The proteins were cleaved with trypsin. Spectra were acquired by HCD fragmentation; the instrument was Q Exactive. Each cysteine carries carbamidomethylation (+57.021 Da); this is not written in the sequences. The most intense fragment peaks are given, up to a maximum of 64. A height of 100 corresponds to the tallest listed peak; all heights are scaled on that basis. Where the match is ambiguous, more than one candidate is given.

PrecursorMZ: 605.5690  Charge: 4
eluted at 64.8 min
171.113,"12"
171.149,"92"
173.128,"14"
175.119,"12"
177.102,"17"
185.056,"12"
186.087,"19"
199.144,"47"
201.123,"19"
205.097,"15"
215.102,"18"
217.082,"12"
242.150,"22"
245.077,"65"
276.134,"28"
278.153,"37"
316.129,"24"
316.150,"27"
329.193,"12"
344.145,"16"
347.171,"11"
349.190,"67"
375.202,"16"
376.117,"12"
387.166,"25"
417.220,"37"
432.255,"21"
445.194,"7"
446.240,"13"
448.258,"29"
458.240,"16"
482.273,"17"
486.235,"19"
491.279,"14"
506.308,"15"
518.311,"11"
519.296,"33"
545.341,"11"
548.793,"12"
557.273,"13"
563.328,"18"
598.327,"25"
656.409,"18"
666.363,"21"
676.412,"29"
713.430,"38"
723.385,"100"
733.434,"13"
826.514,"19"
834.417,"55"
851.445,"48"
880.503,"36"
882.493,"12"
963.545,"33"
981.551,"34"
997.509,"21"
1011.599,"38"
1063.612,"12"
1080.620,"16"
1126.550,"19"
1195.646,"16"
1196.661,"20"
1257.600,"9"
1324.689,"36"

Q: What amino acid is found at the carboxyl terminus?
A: Lysine, symbol K.

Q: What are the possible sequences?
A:
- VVGLHGIGFTVDEMIQGFAVAMK (0.99)

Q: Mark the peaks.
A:
| m/z | ion |
|---|---|
| 171.113 | GL internal |
| 171.149 | a2 |
| 173.128 | TV-CO internal |
| 177.102 | GF-CO internal |
| 186.087 | QG internal |
| 199.144 | b2 |
| 201.123 | TV internal |
| 205.097 | GF internal |
| 215.102 | VD internal |
| 217.082 | DE-CO internal |
| 242.150 | IQ internal |
| 245.077 | DE internal |
| 276.134 | GFA internal |
| 278.153 | y2 |
| 316.150 | TVD internal |
| 344.145 | VDE internal |
| 349.190 | y3 |
| 375.202 | GIGF internal |
| 376.117 | DEM internal |
| 445.194 | TVDE internal |
| 446.240 | IQGF internal |
| 448.258 | y4 |
| 482.273 | b10-H2O²⁺ |
| 491.279 | b10²⁺ |
| 506.308 | b5 |
| 519.296 | y5 |
| 563.328 | b6 |
| 598.327 | b12²⁺ |
| 666.363 | y6 |
| 676.412 | b7 |
| 723.385 | y7 |
| 733.434 | b8 |
| 834.417 | y8-NH3 |
| 851.445 | y8 |
| 880.503 | b9 |
| 963.545 | b10-H2O |
| 981.551 | b10 |
| 1080.620 | b11 |
| 1195.646 | b12 |
| 1324.689 | b13 |

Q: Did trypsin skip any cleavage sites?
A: No site was missed.

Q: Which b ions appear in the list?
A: b2, b5, b6, b7, b8, b9, b10, b11, b12 and b13.

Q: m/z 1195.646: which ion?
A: The ion b12 gives the peak at m/z 1195.646; it corresponds to the first 12 residues (VVGLHGIGFTVD), charge 1+.

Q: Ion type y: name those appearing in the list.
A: y2, y3, y4, y5, y6, y7 and y8.